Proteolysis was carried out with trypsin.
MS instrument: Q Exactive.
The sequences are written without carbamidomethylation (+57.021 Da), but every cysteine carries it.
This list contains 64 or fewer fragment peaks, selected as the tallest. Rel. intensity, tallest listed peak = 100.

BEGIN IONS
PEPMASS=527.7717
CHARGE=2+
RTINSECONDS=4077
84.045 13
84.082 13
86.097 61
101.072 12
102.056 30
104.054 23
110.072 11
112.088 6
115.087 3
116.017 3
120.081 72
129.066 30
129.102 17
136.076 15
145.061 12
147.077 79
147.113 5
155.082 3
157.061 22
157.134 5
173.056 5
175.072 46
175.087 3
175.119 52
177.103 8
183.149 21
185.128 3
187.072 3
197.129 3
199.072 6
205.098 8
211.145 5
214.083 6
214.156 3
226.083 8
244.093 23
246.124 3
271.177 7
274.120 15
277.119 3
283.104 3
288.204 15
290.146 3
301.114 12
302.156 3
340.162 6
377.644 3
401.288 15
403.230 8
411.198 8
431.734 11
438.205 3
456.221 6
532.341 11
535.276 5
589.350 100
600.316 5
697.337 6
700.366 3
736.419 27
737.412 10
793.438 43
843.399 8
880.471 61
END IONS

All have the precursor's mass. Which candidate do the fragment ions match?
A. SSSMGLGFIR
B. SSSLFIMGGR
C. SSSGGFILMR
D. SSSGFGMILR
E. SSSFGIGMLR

D, peptide SSSGFGMILR. How many b and y ions match? 5 for A, 4 for B, 5 for C, 8 for D and 6 for E.

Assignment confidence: almost certain
Assigned peaks:
86.097: L/I immonium
104.054: M immonium
112.088: R-NH3 immonium
120.081: F immonium
145.061: int SG
147.077: a2
157.061: b2-H2O
175.072: b2
175.119: y1
177.103: int GF-CO
205.098: int GF
244.093: b3-H2O
271.177: y2-NH3
288.204: y2
301.114: b4-H2O
302.156: int GMI
401.288: y3
431.734: y8-H2O(2+)
589.350: y5
736.419: y6
793.438: y7
880.471: y8